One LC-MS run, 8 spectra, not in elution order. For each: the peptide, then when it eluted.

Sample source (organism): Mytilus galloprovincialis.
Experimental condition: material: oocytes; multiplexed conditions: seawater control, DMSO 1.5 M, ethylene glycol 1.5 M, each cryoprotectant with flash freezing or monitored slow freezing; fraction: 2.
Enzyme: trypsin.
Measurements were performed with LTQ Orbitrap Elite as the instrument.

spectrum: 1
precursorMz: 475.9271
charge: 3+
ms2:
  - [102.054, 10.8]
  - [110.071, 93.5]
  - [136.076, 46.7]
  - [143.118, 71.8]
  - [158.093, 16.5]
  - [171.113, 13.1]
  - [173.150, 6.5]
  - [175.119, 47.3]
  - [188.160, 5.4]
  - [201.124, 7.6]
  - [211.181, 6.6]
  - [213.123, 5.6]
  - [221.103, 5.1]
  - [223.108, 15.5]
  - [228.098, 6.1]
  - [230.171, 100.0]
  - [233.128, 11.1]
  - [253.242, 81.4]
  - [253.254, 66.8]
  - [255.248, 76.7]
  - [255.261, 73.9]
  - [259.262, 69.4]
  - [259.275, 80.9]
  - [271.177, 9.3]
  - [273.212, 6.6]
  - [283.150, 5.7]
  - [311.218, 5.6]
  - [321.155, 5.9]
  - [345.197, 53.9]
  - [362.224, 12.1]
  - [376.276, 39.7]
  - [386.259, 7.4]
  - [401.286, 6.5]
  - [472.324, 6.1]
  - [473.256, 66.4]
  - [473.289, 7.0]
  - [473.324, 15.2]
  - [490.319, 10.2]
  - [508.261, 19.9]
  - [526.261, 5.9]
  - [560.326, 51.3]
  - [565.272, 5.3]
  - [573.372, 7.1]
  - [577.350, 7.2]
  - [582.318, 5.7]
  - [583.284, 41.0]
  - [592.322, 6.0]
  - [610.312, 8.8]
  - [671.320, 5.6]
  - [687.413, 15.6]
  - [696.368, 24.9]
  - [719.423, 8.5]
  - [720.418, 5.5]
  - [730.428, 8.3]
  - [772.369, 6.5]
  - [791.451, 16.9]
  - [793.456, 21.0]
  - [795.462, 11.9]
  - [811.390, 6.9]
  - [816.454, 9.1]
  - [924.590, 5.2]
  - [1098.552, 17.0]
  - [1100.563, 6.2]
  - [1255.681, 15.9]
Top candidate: [TMT6plex]-N[Deamidated]QHENTALLR
Reliability: very high, 99%
Also possible: none
Matched peaks:
  175.119 y1
  401.286 y3
  472.324 y4
  573.372 y5
  687.413 y6
  816.454 y7
  345.197 b1
  473.256 b2
  610.312 b3
  158.093 y1-NH3
  271.177 y2-NH3
  582.318 a3
  102.054 imm. E
  110.071 imm. H
  230.171 tag ion
RT: 64.0 min

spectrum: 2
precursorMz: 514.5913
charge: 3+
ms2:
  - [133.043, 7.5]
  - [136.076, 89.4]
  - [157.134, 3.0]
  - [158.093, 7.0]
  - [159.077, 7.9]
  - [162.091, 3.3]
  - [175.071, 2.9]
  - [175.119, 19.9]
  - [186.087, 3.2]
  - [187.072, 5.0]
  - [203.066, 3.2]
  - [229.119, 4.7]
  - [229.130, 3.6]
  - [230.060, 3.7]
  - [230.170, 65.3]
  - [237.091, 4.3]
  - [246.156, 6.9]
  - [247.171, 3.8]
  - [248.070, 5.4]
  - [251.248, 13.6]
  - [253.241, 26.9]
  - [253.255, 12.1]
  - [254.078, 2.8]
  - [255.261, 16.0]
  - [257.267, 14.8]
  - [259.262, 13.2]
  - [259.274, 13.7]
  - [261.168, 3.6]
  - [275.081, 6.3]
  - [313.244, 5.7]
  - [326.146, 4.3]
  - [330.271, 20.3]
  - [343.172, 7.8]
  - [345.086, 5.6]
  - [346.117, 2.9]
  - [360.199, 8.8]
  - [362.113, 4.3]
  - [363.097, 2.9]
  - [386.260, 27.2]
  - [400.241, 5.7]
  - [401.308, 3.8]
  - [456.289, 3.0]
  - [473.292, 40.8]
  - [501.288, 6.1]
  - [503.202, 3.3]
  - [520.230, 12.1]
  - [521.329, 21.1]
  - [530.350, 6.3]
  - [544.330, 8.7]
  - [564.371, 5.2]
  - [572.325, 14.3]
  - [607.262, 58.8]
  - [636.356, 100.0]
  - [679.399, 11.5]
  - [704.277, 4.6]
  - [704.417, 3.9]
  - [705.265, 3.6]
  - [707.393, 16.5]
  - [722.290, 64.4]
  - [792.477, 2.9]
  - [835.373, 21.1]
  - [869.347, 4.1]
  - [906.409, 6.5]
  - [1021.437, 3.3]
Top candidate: YK[TMT6plex]DALDSC[Carbamidomethyl]NAR
Reliability: very high, 99%
Also possible: none
Matched peaks:
  175.119 y1
  246.156 y2
  360.199 y3
  520.230 y4
  607.262 y5
  722.290 y6
  835.373 y7
  906.409 y8
  1021.437 y9
  521.329 b2
  261.168 b2++
  636.356 b3
  707.393 b4
  158.093 y1-NH3
  229.130 y2-NH3
  343.172 y3-NH3
  503.202 y4-NH3
  704.277 y6-H2O
  705.265 y6-NH3
  679.399 a4
  159.077 internal-DA-CO
  175.071 internal-DS-CO
  186.087 internal-NA
  187.072 internal-DA
  203.066 internal-DS
  229.119 internal-LD
  230.060 internal-SC[Carbamidomethyl]-H2O
  248.070 internal-SC[Carbamidomethyl]
  275.081 internal-C[Carbamidomethyl]N
  345.086 internal-DSC[Carbamidomethyl]-H2O
  346.117 internal-C[Carbamidomethyl]NA
  362.113 internal-SC[Carbamidomethyl]N
  363.097 internal-DSC[Carbamidomethyl]
  473.292 internal-K[TMT6plex]D
  544.330 internal-K[TMT6plex]DA
  133.043 imm. C(cam)
  136.076 imm. Y
  230.170 tag ion
RT: 56.0 min

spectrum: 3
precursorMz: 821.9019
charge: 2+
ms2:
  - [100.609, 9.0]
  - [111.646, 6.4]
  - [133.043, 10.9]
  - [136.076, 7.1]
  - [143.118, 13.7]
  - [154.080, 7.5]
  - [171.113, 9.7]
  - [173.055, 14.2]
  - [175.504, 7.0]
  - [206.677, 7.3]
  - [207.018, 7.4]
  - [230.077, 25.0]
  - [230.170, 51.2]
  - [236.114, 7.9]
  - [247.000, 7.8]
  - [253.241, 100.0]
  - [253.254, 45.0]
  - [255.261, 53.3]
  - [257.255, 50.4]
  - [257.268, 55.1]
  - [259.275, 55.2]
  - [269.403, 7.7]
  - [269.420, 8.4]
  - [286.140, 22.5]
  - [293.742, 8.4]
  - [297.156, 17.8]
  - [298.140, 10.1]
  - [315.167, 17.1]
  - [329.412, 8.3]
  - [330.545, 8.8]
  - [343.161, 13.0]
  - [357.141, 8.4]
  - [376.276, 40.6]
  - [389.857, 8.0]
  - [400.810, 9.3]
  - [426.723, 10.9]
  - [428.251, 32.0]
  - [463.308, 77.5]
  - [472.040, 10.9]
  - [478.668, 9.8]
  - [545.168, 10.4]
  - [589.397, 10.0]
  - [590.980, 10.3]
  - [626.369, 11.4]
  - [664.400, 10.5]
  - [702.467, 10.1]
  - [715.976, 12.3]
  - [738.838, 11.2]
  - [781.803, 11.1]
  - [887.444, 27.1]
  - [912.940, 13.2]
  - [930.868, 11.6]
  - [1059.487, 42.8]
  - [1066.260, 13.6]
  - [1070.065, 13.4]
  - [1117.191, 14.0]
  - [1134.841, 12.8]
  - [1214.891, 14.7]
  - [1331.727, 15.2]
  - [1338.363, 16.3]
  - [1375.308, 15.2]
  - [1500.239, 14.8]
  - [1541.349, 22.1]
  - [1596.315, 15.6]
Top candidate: LGDGLQGDTC[Carbamidomethyl]YSK[TMT6plex]
Reliability: very high, 99%
Also possible: none
Matched peaks:
  376.276 y1
  463.308 y2
  626.369 y3
  887.444 y5
  171.113 b2
  286.140 b3
  343.161 b4
  143.118 a2
  315.167 a4
  230.077 internal-GDG
  133.043 imm. C(cam)
  136.076 imm. Y
  230.170 tag ion
RT: 86.8 min

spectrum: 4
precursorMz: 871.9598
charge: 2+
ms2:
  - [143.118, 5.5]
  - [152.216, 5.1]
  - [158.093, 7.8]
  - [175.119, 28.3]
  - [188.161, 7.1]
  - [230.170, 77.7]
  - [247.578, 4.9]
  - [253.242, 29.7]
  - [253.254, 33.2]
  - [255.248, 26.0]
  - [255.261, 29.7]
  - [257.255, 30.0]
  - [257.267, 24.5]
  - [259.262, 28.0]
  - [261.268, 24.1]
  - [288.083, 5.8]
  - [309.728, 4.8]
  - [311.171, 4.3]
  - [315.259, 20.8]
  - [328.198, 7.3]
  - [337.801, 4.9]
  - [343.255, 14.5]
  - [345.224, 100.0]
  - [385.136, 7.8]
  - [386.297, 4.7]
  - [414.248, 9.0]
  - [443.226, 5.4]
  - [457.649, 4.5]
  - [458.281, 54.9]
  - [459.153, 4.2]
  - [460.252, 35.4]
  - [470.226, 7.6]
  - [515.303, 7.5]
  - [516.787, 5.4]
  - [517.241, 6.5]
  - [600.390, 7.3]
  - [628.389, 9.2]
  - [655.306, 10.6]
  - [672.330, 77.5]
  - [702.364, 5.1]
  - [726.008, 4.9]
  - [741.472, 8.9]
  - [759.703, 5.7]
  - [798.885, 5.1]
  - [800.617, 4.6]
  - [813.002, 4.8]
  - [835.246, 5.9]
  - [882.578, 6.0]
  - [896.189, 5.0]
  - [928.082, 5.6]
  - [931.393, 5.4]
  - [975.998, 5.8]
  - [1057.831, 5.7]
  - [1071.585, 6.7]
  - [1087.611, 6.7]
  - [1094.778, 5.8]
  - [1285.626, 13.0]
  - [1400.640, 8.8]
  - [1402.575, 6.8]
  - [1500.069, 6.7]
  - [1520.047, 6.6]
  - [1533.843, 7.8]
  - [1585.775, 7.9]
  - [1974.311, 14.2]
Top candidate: [TMT6plex]-IN[Deamidated]GILGGTDPDN[Deamidated]GIR
Reliability: very high, 99%
Also possible: none
Matched peaks:
  175.119 y1
  345.224 y3
  460.252 y4
  672.330 y6
  1285.626 y13
  343.255 b1
  458.281 b2
  515.303 b3
  628.389 b4
  741.472 b5
  1071.585 b9
  158.093 y1-NH3
  328.198 y3-NH3
  443.226 y4-NH3
  655.306 y6-NH3
  315.259 a1
  600.390 a4
  288.083 internal-DN[Deamidated]G
  385.136 internal-PDN[Deamidated]G
  230.170 tag ion
RT: 134.5 min

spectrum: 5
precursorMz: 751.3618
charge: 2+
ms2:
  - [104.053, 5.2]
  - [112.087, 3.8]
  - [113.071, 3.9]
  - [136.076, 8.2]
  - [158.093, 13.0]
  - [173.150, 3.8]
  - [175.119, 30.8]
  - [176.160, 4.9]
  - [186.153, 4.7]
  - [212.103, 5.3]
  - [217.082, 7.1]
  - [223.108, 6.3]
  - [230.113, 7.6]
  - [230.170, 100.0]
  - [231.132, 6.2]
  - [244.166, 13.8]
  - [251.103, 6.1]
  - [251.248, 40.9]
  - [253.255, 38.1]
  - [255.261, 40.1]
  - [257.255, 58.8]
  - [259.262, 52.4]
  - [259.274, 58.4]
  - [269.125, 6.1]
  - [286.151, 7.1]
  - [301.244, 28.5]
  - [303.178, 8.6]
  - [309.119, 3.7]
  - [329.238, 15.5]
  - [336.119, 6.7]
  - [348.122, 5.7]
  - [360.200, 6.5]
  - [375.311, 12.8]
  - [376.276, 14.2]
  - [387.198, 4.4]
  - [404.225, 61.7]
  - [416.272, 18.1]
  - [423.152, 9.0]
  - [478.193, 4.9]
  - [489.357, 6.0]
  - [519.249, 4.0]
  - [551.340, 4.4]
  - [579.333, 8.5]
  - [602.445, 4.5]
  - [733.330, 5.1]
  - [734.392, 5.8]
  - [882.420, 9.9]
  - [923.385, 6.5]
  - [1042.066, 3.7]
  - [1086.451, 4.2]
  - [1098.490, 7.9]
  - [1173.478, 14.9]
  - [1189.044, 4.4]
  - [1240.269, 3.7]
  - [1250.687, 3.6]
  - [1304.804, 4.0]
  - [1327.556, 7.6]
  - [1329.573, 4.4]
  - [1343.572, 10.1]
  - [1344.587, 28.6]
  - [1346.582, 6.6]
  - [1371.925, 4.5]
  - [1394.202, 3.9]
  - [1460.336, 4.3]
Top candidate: [TMT6plex]-VSYGDMTDTQR
Reliability: very high, 99%
Also possible: none
Matched peaks:
  175.119 y1
  303.178 y2
  404.225 y3
  519.249 y4
  923.385 y8
  1086.451 y9
  1173.478 y10
  329.238 b1
  416.272 b2
  579.333 b3
  882.420 b6
  1098.490 b8
  158.093 y1-NH3
  286.151 y2-NH3
  387.198 y3-NH3
  733.330 y6-H2O
  301.244 a1
  551.340 a3
  336.119 internal-YGD
  348.122 internal-DMT
  423.152 internal-SYGD
  104.053 imm. M
  112.087 imm. R-NH3
  136.076 imm. Y
  230.170 tag ion
RT: 84.8 min

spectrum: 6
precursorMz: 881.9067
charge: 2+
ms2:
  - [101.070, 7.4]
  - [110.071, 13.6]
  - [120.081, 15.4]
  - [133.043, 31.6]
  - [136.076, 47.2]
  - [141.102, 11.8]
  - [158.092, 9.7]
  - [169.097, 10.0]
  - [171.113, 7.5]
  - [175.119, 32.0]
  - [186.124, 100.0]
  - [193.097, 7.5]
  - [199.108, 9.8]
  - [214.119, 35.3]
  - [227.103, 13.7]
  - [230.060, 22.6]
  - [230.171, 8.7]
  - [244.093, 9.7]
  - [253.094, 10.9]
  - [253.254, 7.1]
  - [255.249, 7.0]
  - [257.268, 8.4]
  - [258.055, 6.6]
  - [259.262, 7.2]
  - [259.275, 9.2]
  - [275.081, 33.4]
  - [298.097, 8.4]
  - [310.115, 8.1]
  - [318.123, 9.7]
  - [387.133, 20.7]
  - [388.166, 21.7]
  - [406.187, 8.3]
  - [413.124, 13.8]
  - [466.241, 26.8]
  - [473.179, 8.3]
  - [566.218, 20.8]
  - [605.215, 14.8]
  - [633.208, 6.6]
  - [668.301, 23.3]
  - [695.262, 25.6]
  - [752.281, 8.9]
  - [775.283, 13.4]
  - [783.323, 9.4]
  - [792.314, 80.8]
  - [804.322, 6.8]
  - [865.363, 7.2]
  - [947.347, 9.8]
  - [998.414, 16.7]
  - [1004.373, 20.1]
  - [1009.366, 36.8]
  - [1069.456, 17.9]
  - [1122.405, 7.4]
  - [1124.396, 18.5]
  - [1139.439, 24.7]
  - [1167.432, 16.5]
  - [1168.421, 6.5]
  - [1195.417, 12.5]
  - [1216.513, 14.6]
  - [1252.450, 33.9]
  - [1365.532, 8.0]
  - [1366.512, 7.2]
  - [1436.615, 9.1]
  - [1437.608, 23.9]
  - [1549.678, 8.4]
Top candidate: NVIGYFASQDSDQYR
Reliability: very high, 99%
Also possible: none
Matched peaks:
  175.119 y1
  466.241 y3
  668.301 y5
  783.323 y6
  998.414 y8
  1069.456 y9
  1216.513 y10
  1436.615 y12
  1549.678 y13
  214.119 b2
  158.092 y1-NH3
  186.124 a2
  101.070 imm. Q
  120.081 imm. F
  136.076 imm. Y
RT: 114.9 min

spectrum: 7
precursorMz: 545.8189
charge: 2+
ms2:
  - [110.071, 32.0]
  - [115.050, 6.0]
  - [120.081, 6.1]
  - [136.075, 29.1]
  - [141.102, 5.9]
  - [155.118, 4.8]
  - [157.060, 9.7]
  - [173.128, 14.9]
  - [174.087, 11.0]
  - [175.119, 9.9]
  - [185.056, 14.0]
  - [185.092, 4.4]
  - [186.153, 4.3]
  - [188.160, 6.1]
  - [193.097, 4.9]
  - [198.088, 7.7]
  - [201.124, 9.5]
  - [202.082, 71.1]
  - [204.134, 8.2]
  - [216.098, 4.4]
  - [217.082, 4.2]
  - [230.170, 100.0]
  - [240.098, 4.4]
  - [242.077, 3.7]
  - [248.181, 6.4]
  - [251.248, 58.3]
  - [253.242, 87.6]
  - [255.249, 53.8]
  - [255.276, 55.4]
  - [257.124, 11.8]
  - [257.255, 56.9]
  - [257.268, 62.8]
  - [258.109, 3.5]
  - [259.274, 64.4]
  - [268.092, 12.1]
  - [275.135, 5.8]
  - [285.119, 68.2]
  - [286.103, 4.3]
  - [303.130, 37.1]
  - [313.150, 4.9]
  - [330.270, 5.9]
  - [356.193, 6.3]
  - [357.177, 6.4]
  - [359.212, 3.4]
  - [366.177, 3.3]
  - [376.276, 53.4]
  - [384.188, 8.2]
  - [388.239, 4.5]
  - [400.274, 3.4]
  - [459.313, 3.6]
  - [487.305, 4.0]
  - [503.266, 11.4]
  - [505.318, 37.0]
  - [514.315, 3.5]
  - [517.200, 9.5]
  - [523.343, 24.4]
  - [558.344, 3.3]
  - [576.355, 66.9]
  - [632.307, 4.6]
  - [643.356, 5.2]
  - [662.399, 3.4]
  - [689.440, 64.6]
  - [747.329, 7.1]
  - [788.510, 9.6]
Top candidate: SNTVLAEK[TMT6plex]
Reliability: very high, 99%
Also possible: none
Matched peaks:
  376.276 y1
  505.318 y2
  576.355 y3
  689.440 y4
  788.510 y5
  202.082 b2
  303.130 b3
  487.305 y2-H2O
  558.344 y3-H2O
  185.056 b2-NH3
  285.119 b3-H2O
  286.103 b3-NH3
  384.188 b4-H2O
  174.087 a2
  275.135 a3
  230.170 tag ion
RT: 65.0 min

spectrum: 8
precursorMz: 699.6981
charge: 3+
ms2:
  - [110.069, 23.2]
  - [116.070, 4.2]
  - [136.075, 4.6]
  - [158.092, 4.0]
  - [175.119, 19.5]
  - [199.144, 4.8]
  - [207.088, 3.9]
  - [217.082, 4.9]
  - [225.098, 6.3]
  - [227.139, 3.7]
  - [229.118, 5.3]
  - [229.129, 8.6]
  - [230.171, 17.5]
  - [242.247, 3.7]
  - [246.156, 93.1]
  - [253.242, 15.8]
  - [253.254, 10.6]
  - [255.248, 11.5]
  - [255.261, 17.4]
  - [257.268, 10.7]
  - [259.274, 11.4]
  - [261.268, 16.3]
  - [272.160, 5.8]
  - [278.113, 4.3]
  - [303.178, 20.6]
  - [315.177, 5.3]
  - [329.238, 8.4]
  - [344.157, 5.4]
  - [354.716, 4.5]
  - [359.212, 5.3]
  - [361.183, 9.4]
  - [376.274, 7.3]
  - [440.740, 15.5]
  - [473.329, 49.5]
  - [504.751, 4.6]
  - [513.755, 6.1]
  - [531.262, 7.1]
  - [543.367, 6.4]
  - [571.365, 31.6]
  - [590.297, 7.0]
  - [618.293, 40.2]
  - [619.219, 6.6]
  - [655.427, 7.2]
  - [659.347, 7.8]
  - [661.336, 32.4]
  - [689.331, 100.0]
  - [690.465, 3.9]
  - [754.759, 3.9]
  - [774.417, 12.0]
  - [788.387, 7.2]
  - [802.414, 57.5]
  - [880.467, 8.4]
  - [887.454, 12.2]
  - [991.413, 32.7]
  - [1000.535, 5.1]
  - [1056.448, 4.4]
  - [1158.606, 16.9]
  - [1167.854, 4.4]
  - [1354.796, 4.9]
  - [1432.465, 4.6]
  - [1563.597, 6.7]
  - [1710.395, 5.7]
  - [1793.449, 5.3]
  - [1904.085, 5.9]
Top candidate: [TMT6plex]-EDGSAIHSAIVEVAQN[Deamidated]AR
Reliability: very high, 99%
Also possible: none
Matched peaks:
  175.119 y1
  246.156 y2
  361.183 y3
  659.347 y6
  788.387 y7
  887.454 y8
  1000.535 y9
  1158.606 y11
  359.212 b1
  531.262 b3
  618.293 b4
  689.331 b5
  802.414 b6
  513.755 b8++
  158.092 y1-NH3
  229.129 y2-NH3
  344.157 y3-NH3
  504.751 b8-H2O++
  590.297 a4
  661.336 a5
  774.417 a6
  207.088 internal-HS-H2O
  225.098 internal-HS
  229.118 internal-VE
  272.160 internal-SAI
  110.069 imm. H
  230.171 tag ion
RT: 108.4 min